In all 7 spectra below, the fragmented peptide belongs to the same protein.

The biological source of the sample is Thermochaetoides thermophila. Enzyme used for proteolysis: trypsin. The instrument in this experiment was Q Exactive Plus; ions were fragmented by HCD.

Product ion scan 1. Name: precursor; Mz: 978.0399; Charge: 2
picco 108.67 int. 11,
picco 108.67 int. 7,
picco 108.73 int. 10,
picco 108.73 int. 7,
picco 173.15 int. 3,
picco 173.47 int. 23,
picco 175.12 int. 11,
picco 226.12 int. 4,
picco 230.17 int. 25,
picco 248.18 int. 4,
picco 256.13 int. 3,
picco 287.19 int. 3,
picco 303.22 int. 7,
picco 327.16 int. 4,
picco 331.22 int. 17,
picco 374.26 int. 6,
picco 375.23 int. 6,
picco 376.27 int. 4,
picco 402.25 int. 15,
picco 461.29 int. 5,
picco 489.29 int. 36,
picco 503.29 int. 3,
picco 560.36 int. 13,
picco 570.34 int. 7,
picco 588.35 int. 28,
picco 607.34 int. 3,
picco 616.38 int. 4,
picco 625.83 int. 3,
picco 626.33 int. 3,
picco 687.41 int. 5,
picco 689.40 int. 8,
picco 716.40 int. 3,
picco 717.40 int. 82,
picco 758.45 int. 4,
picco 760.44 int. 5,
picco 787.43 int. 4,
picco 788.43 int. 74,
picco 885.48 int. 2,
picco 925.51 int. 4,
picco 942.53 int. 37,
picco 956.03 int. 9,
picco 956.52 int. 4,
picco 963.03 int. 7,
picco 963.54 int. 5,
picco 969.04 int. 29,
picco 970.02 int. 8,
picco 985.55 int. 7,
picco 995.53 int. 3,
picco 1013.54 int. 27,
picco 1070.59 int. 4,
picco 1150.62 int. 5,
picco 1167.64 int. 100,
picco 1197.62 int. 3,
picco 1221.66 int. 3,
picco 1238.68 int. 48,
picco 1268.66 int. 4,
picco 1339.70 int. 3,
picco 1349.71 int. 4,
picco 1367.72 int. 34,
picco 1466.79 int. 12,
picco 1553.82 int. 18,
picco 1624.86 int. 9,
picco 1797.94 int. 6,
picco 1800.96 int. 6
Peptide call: (+229.16)-TASVEAPQPSAALQSLR - confident
Annotation: y1 = 175.12; y3 = 375.23; y4 = 503.29; y5 = 616.38; y6 = 687.41; y7 = 758.45; y9 = 942.53; y10 = 1070.59; y11 = 1167.64; y12 = 1238.68; y13 = 1367.72; y14 = 1466.79; y15 = 1553.82; y16 = 1624.86; b1 = 331.22; b2 = 402.25; b3 = 489.29; b4 = 588.35; b5 = 717.40; b6 = 788.43; b7 = 885.48; b8 = 1013.54; b10 = 1197.62; b11 = 1268.66; b12 = 1339.70; y9-NH3 = 925.51; y11-NH3 = 1150.62; y12-NH3 = 1221.66; y13-H2O = 1349.71; b4-H2O = 570.34; b8-H2O = 995.53; a1 = 303.22; a2 = 374.26; a3 = 461.29; a4 = 560.36; a5 = 689.40; a6 = 760.44; a8 = 985.55; precursor-H2O++ = 969.04; int. PQ = 226.12; int. PSA = 256.13; int. PSAA = 327.16; whole tag = 230.17

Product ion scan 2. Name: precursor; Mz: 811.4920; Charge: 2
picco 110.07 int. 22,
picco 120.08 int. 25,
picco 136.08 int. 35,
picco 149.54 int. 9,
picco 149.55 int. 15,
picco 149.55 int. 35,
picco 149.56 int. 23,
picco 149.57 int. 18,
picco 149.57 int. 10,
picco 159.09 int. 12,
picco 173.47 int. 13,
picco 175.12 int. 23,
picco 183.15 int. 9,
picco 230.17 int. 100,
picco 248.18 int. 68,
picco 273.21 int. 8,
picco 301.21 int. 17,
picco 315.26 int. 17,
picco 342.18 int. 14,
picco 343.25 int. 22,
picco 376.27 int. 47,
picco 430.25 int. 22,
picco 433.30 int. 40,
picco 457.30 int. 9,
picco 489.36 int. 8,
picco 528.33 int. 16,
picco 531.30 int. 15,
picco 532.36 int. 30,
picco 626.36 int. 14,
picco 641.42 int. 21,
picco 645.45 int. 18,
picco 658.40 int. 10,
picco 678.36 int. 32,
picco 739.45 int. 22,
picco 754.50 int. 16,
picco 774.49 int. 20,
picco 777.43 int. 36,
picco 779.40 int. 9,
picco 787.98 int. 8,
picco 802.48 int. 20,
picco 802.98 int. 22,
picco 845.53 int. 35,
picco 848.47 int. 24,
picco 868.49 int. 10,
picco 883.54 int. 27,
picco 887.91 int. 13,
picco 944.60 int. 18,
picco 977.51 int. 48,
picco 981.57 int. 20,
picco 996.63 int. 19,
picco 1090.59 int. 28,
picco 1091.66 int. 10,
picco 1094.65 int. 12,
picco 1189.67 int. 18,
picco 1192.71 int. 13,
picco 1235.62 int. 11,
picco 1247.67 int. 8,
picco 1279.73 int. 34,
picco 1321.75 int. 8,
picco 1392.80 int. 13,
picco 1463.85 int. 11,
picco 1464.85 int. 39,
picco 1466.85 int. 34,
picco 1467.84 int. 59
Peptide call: (+229.16)-INAIIELPGLPSR - confident
Annotation: y1 = 175.12; y6 = 626.36; y7 = 739.45; y8 = 868.49; y9 = 981.57; y10 = 1094.65; y12 = 1279.73; b1 = 343.25; b2 = 457.30; b3 = 528.33; b4 = 641.42; b5 = 754.50; b6 = 883.54; b7 = 996.63; y3-NH3 = 342.18; a1 = 315.26; precursor-NH3++ = 802.98; whole tag = 230.17

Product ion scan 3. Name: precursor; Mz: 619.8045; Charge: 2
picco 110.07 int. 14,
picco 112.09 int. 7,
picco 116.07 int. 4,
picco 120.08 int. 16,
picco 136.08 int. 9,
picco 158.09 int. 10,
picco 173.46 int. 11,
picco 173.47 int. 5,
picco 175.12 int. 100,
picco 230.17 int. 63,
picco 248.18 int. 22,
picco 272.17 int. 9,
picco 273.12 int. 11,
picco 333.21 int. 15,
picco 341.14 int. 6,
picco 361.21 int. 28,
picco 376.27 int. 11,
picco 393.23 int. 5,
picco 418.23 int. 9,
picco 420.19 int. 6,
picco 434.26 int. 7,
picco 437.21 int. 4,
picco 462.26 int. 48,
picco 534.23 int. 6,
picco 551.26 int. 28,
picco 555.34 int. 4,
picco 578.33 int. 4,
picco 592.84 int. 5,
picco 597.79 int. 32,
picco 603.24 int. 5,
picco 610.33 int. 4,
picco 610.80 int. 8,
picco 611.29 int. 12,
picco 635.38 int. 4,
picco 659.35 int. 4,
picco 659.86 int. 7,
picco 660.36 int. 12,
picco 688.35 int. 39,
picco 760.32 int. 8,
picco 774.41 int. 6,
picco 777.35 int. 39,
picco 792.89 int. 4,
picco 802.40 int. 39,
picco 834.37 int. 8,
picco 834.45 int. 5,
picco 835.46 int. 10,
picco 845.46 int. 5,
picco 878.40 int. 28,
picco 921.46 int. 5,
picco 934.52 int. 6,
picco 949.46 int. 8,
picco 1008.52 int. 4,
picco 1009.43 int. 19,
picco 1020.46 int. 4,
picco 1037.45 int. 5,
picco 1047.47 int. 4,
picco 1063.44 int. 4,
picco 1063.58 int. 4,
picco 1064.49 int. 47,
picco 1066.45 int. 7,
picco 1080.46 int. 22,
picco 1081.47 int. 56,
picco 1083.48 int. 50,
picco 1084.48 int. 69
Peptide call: (+229.16)-MTPENFDR - confident
Annotation: y1 = 175.12; y3 = 437.21; y4 = 551.26; y6 = 777.35; y7 = 878.40; b1 = 361.21; b2 = 462.26; b4 = 688.35; b5 = 802.40; b6 = 949.46; b7 = 1064.49; y1-NH3 = 158.09; y2-NH3 = 273.12; y3-NH3 = 420.19; y4-NH3 = 534.23; y6-NH3 = 760.32; b7-NH3 = 1047.47; a1 = 333.21; a2 = 434.26; a4 = 660.36; a6 = 921.46; precursor-H2O++ = 610.80; precursor-NH3++ = 611.29; int. PEN = 341.14; int. PENFD = 603.24; immonium R-NH3 = 112.09; immonium F = 120.08; whole tag = 230.17

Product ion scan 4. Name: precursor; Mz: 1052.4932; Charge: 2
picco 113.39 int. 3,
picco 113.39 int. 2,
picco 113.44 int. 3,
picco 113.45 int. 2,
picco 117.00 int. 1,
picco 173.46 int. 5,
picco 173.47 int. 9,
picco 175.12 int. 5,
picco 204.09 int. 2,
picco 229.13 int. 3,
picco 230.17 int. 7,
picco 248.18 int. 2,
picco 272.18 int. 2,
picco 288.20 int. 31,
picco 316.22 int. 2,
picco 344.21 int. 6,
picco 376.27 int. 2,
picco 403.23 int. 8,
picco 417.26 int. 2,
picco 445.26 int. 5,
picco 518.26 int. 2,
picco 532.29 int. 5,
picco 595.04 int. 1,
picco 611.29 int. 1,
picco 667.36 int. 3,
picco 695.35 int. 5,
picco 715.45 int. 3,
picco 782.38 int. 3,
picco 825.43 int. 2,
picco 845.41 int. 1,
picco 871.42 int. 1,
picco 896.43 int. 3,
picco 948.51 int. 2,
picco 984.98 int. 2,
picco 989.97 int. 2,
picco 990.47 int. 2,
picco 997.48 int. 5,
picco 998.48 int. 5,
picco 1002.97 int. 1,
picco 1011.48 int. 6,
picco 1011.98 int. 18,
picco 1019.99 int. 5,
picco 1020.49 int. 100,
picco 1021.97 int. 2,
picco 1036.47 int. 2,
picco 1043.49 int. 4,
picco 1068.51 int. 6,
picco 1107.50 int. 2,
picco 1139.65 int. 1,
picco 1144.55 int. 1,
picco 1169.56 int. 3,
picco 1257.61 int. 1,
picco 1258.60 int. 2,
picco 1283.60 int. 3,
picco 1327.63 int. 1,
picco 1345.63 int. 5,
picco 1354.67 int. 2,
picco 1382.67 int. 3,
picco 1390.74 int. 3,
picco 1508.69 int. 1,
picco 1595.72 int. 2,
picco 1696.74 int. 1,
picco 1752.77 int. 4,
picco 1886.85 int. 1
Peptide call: (+229.16)-NTSYSNTATNVGM(+15.99)DDLR - confident
Annotation: y1 = 175.12; y2 = 288.20; y3 = 403.23; y4 = 518.26; y9 = 1036.47; y10 = 1107.50; b1 = 344.21; b2 = 445.26; b3 = 532.29; b4 = 695.35; b5 = 782.38; b6 = 896.43; b7 = 997.48; b8 = 1068.51; b9 = 1169.56; b10 = 1283.60; b11 = 1382.67; y8-CH4SO = 871.42; y12-CH4SO = 1258.60; y13-CH4SO = 1345.63; y14-CH4SO = 1508.69; y15-CH4SO = 1595.72; b15-CH4SO = 1752.77; a1 = 316.22; a2 = 417.26; a4 = 667.36; a11 = 1354.67; precursor-CH4SO++ = 1020.49; precursor-H2O++ = 1043.49; whole tag = 230.17; b7 iso1 = 998.48

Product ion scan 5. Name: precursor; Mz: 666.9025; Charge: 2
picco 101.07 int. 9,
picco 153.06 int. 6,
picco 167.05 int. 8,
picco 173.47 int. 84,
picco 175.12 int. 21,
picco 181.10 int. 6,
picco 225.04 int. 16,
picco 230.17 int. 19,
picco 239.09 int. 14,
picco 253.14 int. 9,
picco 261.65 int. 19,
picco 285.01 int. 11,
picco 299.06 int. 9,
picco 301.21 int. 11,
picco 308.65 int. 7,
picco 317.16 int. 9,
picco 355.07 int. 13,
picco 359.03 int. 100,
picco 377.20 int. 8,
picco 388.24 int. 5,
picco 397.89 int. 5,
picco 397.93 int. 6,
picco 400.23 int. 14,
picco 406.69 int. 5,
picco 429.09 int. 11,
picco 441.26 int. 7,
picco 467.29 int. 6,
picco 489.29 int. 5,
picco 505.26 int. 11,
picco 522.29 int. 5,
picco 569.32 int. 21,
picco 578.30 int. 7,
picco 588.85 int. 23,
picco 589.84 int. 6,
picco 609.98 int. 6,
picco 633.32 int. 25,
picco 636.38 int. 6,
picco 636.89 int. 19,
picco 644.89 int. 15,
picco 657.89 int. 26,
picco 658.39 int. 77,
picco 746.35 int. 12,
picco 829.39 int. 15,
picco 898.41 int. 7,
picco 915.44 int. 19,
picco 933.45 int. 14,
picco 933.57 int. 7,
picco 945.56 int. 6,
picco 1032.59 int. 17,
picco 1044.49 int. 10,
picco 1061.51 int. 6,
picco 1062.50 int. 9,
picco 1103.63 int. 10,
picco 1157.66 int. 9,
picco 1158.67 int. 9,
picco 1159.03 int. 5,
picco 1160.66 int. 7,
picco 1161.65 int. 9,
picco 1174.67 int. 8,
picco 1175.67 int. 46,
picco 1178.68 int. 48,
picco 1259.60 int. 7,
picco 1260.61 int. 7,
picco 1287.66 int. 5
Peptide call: (+229.16)-ASTSK(+229.16)PGAR - probable
Annotation: y1 = 175.12; y4 = 400.23; y7 = 945.56; y8 = 1032.59; b1 = 301.21; b2 = 388.24; b3 = 489.29; b5 = 933.57; b5++ = 467.29; b8 = 1158.67; precursor-H2O++ = 657.89; precursor-NH3++ = 658.39; whole tag = 230.17

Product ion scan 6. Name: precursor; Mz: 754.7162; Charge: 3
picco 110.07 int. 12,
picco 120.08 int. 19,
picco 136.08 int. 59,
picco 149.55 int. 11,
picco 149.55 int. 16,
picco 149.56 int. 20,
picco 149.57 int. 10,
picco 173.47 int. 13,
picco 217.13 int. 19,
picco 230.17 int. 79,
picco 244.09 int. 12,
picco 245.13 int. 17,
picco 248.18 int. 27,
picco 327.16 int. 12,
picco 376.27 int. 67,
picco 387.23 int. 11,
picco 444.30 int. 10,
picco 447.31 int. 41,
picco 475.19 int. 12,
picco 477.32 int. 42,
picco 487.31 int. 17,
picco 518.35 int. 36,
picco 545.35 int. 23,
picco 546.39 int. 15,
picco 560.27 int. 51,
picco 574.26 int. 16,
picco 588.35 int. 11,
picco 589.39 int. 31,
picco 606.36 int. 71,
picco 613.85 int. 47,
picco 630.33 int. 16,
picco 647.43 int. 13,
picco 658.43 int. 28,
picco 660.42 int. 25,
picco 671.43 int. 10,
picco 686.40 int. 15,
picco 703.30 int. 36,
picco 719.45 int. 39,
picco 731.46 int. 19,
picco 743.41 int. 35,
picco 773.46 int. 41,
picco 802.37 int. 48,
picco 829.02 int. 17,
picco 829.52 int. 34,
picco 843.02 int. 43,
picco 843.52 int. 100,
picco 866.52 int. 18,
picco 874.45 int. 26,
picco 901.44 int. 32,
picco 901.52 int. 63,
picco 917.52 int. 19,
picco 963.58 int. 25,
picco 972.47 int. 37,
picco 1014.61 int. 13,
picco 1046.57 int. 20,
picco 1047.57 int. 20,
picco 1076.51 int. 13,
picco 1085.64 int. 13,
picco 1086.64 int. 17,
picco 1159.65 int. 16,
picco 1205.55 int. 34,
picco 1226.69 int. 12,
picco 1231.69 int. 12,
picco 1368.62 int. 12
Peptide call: (+229.16)-GEVDLMSDEYYAAAAAK(+229.16) - confident
Annotation: y1 = 376.27; y2 = 447.31; y3 = 518.35; y4 = 589.39; y5 = 660.42; y6 = 731.46; b4 = 630.33; b5 = 743.41; b6 = 874.45; b8 = 1076.51; b9 = 1205.55; b10 = 1368.62; a3 = 487.31; immonium Y = 136.08; whole tag = 230.17

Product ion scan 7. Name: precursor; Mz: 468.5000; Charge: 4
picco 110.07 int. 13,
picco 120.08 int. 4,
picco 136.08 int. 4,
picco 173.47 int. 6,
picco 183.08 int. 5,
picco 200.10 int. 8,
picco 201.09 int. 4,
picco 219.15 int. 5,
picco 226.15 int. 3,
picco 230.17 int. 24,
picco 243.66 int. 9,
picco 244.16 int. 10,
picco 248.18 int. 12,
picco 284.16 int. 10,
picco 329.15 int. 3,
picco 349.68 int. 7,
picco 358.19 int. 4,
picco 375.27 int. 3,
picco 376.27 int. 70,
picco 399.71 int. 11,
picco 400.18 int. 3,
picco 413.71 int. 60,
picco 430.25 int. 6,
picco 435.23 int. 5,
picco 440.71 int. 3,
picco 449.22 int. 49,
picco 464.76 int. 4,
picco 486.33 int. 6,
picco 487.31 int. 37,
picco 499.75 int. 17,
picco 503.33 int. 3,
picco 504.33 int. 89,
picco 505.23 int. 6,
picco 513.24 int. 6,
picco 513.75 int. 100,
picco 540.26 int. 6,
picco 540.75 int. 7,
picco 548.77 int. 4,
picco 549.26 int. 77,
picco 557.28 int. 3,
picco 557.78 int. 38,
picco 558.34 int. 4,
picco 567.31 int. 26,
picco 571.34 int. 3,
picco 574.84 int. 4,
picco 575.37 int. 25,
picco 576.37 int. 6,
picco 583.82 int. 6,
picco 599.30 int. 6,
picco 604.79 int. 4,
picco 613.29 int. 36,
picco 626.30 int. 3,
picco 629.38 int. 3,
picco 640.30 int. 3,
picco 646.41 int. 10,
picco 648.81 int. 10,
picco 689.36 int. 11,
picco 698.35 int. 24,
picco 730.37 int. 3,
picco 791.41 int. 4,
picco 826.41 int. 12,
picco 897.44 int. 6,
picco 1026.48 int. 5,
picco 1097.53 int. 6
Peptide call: (+229.16)-AEHMQAEAQAAQK(+229.16) - confident
Annotation: y1 = 376.27; y2 = 504.33; y3 = 575.37; y4 = 646.41; b2 = 430.25; b3 = 567.31; b3++ = 284.16; b4 = 698.35; b4++ = 349.68; b5 = 826.41; b5++ = 413.71; b6 = 897.44; b6++ = 449.22; b7 = 1026.48; b7++ = 513.75; b8 = 1097.53; b8++ = 549.26; b9++ = 613.29; b10++ = 648.81; y2-H2O = 486.33; y2-NH3 = 487.31; y2-NH3++ = 244.16; y3-NH3 = 558.34; y4-NH3 = 629.38; b6-NH3++ = 440.71; b7-NH3++ = 505.23; b8-H2O++ = 540.26; b8-NH3++ = 540.75; b9-NH3++ = 604.79; b10-NH3++ = 640.30; int. AE-H2O = 183.08; int. QA = 200.10; int. AE = 201.09; int. QAE = 329.15; int. QAEA = 400.18; immonium H = 110.07; whole tag = 230.17

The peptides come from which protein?
MIF4G domain-containing protein (CTHT_0071550, G0SFP0, Chaetomium thermophilum).